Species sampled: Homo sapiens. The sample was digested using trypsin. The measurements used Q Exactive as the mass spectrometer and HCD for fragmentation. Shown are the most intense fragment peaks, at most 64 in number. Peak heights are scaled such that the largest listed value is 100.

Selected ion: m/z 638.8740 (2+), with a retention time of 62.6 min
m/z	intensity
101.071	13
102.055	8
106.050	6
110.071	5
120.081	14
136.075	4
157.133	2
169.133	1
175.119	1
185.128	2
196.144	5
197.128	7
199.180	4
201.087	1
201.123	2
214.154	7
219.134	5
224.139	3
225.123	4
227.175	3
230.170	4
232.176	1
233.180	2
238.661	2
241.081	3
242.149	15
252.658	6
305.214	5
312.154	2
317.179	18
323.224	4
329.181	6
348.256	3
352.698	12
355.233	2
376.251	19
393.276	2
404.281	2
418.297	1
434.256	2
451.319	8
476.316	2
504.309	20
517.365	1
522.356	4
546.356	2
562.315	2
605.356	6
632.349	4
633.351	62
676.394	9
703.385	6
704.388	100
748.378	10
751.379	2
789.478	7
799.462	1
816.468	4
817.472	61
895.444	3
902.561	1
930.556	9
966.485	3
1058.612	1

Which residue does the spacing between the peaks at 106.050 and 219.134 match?
Delta = 113.084; match: leucine or isoleucine (L/I) (residue mass 113.084).

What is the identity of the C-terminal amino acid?
Serine (S)

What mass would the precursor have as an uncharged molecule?
It is 1275.733 Da, since (m/z − 1.00728) × 2 gives that value.

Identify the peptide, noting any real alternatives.
(tmtpro)-AQEALLQLS
Match confidence: 0.99
Also possible: n/a

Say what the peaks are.
ion	m/z
imm. Q	101.071
imm. E	102.055
y1	106.050
int. AL-CO	157.133
int. AL	185.128
int. LL-CO	199.180
int. EA	201.087
y2-H2O	201.123
int. LQ-CO	214.154
y2	219.134
int. LL	227.175
int. LQ	242.149
cleaved tag	305.214
y3-H2O	329.181
a1	348.256
int. LLQ	355.233
b1	376.251
a2	476.316
b2	504.309
a3	605.356
b3	633.351
a4	676.394
b4	704.388
a5	789.478
b5-H2O	799.462
b5	817.472
a6	902.561
b6	930.556
b7	1058.612

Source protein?
Perilipin-3 (PLIN3, O60664), residues 265 to 273.